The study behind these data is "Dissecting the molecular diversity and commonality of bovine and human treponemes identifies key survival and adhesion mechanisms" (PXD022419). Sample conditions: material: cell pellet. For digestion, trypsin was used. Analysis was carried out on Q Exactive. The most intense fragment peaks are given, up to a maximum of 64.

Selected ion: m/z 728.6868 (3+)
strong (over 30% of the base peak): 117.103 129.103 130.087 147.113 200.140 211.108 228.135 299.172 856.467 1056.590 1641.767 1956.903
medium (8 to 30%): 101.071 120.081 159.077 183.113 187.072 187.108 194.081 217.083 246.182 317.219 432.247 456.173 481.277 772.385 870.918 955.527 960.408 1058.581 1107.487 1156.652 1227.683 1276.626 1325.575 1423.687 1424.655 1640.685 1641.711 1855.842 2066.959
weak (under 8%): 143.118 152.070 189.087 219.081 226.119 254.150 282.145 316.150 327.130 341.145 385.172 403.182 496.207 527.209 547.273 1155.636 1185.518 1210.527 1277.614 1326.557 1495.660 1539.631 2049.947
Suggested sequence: VQTDVSMFANRYPQDDAVK - 0.99
PTMs: none | Chemical formula: C94H146N26O32S | Monoisotopic mass: 2183.0317 Da | Precursor error: +3.1 ppm | Matched intensity: 58% | Backbone bonds with an ion: 11 of 18 | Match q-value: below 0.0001 | Observed mass: 2183.039 Da | Order not fixed by the main ion series: V1-Q2, T3-D4, S6-M7, A9-Y12, P13-Q14
Ions assigned: {"101.071": "imm. Q", "120.081": "imm. F", "129.103": "y1-H2O", "130.087": "y1-NH3", "147.113": "y1", "159.077": "int(DA-CO)", "187.072": "int(DA)", "187.108": "int(VS)", "189.087": "int(TD-CO)", "200.140": "a2", "211.108": "b2-NH3", "217.083": "int(TD)", "219.081": "int(SM)", "226.119": "int(PQ)", "228.135": "b2", "246.182": "y2", "316.150": "int(TDV)", "317.219": "y3", "341.145": "int(PQD)", "403.182": "int(TDVS)", "432.247": "y4", "456.173": "int(PQDD)", "527.209": "int(PQDDA)", "547.273": "y5", "772.385": "y7", "870.918": "y15²⁺", "1276.626": "y11", "1423.687": "y12", "1641.767": "y14", "1956.903": "y17", "2066.959": "y18-H2O"}